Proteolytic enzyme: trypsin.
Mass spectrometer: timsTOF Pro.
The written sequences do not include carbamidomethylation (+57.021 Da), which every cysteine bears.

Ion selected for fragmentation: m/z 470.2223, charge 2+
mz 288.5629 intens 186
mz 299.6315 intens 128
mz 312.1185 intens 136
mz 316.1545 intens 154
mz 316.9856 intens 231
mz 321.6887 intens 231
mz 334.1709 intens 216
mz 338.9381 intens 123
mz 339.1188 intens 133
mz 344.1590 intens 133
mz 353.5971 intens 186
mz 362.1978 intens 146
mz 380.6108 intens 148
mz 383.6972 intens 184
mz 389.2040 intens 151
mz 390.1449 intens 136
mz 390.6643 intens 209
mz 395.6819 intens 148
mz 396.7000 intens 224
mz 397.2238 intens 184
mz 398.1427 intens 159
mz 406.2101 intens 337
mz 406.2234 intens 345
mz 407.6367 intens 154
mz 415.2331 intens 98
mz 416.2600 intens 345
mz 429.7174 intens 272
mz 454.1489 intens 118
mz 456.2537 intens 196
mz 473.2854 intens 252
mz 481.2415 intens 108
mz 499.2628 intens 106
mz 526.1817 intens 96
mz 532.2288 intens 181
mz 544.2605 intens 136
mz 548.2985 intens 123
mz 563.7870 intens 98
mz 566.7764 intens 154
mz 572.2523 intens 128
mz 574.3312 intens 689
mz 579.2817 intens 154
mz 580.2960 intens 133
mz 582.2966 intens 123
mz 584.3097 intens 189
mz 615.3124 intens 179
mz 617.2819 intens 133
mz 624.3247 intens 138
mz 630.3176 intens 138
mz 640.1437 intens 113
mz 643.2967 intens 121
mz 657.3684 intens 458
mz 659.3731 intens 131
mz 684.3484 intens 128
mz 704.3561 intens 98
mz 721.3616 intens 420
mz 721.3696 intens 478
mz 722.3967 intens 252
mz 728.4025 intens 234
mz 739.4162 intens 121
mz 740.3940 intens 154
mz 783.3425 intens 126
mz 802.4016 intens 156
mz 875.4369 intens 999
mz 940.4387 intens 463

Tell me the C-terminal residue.
Arginine, written R.

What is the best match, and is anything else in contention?
M[Oxidation]AM[Oxidation]TGQIR 99%

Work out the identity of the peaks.
396.70 = y7++, 416.26 = y3, 456.25 = y4-NH3, 473.29 = y4, 574.33 = y5, 657.37 = y6-CH4SO, 721.37 = y6, 728.40 = y7-CH4SO

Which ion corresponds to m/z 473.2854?
Ion: y4. m/z: 473.2854. Corresponds to the last 4 residues (GQIR), charge 1+.

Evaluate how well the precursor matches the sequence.
The expected m/z is 470.2230, making the error -1.4 ppm.

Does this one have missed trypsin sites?
None present.

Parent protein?
Fructose-1,6-bisphosphate aldolase (fbaA, Q578Z2), residues 282 to 289.